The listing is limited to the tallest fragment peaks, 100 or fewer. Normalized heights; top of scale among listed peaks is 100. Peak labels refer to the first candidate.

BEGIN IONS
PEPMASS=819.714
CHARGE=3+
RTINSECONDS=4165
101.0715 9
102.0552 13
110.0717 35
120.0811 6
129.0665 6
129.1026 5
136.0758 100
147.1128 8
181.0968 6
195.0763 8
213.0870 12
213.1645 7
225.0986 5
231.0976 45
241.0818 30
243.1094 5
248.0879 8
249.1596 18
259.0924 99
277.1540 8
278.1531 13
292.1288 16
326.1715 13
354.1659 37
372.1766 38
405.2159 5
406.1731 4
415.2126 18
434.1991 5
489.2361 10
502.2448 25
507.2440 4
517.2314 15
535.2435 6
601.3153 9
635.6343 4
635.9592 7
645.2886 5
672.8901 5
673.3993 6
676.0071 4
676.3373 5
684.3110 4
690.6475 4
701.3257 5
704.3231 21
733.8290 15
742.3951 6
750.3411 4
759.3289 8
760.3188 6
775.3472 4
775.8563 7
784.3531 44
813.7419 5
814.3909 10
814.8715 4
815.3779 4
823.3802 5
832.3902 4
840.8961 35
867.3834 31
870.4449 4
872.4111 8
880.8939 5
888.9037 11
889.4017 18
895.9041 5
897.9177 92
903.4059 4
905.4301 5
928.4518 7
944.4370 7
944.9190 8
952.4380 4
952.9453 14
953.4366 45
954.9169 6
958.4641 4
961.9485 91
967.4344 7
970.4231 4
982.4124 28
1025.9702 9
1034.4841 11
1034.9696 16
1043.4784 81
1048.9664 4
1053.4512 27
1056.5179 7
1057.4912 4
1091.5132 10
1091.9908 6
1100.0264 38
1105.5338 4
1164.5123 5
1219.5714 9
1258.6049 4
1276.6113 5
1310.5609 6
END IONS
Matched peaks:
147.1128 → y1 +K
278.1531 → y2 +M
415.2126 → y3 +H
502.2448 → y4 +S
601.3153 → y5 +V
704.3231 → y6 +C
867.3834 → y7 +Y
434.1991 → y7++
982.4124 → y8 +D
1053.4512 → y9 +A
1310.5609 → y11 +EQ
733.8290 → y12++ +R
784.3531 → y13++ +T
840.8961 → y14++ +L
897.9177 → y15++ +N
961.9485 → y16++ +Q
1043.4784 → y17++ +Y
1100.0264 → y18++ +L
259.0924 → b2 +EE
372.1766 → b3 +L
535.2435 → b4 +Y
1276.6113 → b10
129.1026 → y1-H2O
243.1094 → y4-NH3++
775.3472 → y13-H2O++
832.3902 → y14-NH3++
888.9037 → y15-H2O++
889.4017 → y15-NH3++
952.9453 → y16-H2O++
953.4366 → y16-NH3++
1034.9696 → y17-NH3++
1091.5132 → y18-NH3++
241.0818 → b2-H2O
354.1659 → b3-H2O
517.2314 → b4-H2O
645.2886 → b5-H2O
759.3289 → b6-H2O
760.3188 → b6-NH3
872.4111 → b7-H2O
1258.6049 → b10-H2O
102.0552 → a1
231.0976 → a2
507.2440 → a4
225.0986 → int SH
249.1596 → int LY-CO
277.1540 → int LY
292.1288 → int YQ
405.2159 → int LYQ
406.1731 → int YQN
101.0715 → immonium Q
110.0717 → immonium H
136.0758 → immonium Y
Likeliest peptide: EELYQNLTREQADYCVSHMK
Est. probability: 0.99
Modifications: none | Matched intensity: 81% | Backbone bonds with an ion: 18 of 19 | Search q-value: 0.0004 | Source protein: Spectrin alpha chain, non-erythrocytic 1 (Sptan1, P16546) | Position in protein: 2427-2446 | Protein's organism: Mus musculus | Observed mass: 2456.120 Da | Order taken from the database: none

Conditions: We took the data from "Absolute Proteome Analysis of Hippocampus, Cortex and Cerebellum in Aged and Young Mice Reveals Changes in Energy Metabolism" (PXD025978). Sample organism: Mus musculus. Recorded for this sample: strain: C57BL/10J; extract: SDS lysate, MED FASP LysC and trypsin digest. The proteins were cleaved with trypsin. Spectra were recorded on Q Exactive HF using HCD fragmentation.